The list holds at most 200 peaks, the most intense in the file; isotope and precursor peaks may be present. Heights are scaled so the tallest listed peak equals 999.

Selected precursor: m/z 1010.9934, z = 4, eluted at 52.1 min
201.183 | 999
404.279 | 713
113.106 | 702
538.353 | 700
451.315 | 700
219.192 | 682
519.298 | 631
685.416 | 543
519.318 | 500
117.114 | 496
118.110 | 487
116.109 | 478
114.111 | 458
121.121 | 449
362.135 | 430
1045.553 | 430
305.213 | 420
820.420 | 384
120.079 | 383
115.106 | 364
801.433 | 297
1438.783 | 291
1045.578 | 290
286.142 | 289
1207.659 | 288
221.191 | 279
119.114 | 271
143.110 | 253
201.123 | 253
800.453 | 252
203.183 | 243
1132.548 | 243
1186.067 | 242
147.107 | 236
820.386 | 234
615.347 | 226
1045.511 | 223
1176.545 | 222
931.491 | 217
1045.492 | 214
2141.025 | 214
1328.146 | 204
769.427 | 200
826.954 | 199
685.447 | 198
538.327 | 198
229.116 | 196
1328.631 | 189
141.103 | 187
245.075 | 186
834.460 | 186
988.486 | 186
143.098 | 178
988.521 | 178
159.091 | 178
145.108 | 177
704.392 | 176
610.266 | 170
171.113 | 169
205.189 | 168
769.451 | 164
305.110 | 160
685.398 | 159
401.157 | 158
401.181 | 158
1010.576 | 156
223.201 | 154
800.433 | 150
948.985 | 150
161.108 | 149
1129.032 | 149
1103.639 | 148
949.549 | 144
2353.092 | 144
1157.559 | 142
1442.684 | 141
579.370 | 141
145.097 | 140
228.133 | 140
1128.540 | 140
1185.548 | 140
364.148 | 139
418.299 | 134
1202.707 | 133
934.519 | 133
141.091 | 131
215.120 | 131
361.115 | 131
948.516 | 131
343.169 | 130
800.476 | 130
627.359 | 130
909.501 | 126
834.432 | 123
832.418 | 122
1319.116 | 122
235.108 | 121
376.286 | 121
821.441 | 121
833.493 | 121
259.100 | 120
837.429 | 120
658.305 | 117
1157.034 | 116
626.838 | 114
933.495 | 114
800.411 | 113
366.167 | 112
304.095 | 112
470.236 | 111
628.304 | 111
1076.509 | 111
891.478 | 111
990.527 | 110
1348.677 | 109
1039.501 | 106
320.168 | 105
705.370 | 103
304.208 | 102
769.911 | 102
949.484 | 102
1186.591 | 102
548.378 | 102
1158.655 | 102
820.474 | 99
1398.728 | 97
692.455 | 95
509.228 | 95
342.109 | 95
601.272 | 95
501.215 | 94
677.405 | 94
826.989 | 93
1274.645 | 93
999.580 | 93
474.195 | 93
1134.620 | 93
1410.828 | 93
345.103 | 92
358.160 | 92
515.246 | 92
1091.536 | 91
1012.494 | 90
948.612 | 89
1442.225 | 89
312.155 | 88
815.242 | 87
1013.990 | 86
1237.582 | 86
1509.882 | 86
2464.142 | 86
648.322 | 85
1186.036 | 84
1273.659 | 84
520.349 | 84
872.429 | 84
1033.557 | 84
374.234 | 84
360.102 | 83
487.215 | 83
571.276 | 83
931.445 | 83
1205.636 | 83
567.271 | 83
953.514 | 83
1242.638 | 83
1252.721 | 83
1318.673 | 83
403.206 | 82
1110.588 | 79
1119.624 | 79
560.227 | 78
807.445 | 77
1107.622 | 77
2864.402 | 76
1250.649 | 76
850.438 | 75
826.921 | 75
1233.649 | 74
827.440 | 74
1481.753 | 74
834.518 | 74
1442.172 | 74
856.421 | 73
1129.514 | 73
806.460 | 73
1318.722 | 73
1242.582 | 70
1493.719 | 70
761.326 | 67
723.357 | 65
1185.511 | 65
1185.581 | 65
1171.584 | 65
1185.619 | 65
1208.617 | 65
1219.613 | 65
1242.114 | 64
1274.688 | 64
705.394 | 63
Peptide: (itraq8)-VDWDK(itraq8)WVDEDEDDGGLGDLDLGGMDFSK(itraq8) [very strong, 99%]
Mods: an iTRAQ 8-plex tag on the N-terminus, an iTRAQ 8-plex tag on K5 and an iTRAQ 8-plex tag on K28
Theoretical neutral mass: 4039.9401 Da
Precursor mass error: +1.1 ppm
Explained intensity: 38%
Cleavages seen: 23 of 27
Measured neutral mass: 4039.944 Da
Stretches of unproven order: W3-D4, E11-D12, G17-L19
Peaks accounted for: 451.315 -> y1 | 538.353 -> y2 | 685.416 -> y3 | 800.453 -> y4 | 931.491 -> y5 | 988.521 -> y6 | 1045.511 -> y7 | 1273.659 -> y9 | 404.279 -> b1 | 519.298 -> b2 | 820.420 -> b4 | 1252.721 -> b5 | 1438.783 -> b6 | 769.427 -> b7++ | 826.954 -> b8++ | 891.478 -> b9++ | 948.985 -> b10++ | 2141.025 -> b12 | 1128.540 -> b13++ | 1157.034 -> b14++ | 1185.548 -> b15++ | 1242.114 -> b16++ | 1442.172 -> b20++ | 520.349 -> y2-H2O | 827.440 -> y13-H2O++ | 856.421 -> y14-NH3++ | 2353.092 -> b15-NH3 | 1176.545 -> b15-H2O++ | 1319.116 -> b18-H2O++ | 376.286 -> a1 | 228.133 -> internal GGL | 286.142 -> internal LGD | 304.095 -> internal GMD | 345.103 -> internal DDGG | 360.102 -> internal DED | 361.115 -> internal GGMD | 401.181 -> internal WVD | 159.091 -> imm W | 305.213 -> tag ion | 113.106 -> reporter ion | 114.111 -> reporter ion | 115.106 -> reporter ion | 116.109 -> reporter ion | 117.114 -> reporter ion | 118.110 -> reporter ion | 119.114 -> reporter ion | 121.121 -> reporter ion | 949.484 -> b10++ isotope | 1129.032 -> b13++ isotope | 1442.684 -> b20++ isotope

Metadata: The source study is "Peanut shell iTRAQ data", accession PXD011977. Species: Arachis hypogaea. Experimental condition: run type: fraction series; material: shell; extract: high-pH reversed-phase peptide fraction; itraq channels: mixed treatment conditions. Proteolytic enzyme: trypsin. The instrument used was TripleTOF 5600.